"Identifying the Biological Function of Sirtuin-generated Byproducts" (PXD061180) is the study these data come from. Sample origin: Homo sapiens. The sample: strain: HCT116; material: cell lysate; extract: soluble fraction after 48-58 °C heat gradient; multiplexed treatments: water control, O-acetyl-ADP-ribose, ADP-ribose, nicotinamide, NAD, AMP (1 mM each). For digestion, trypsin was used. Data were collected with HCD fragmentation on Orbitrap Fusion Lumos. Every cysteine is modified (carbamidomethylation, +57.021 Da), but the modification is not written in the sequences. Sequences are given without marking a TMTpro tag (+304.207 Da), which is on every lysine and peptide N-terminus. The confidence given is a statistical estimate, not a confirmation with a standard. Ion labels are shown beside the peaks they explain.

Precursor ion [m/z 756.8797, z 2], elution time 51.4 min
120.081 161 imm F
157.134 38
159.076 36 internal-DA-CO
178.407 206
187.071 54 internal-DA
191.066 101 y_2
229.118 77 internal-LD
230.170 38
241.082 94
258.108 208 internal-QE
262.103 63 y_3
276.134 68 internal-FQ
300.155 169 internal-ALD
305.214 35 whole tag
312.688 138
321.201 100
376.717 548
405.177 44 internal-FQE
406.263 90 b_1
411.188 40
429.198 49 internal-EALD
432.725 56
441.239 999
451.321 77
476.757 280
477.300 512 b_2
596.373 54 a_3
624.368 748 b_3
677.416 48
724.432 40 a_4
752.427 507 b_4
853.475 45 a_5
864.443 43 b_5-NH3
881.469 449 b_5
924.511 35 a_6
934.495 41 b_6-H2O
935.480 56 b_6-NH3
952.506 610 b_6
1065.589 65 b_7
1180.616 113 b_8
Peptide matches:
#1 TAFQEALDAAGD (prob. 0.99)
Chemical formula: C59[13C]7H102N14[15N]2O24
Protein: Thioredoxin (TXN, P10599)
Residues: 9-20
Precursor neutral mass: 1511.745 Da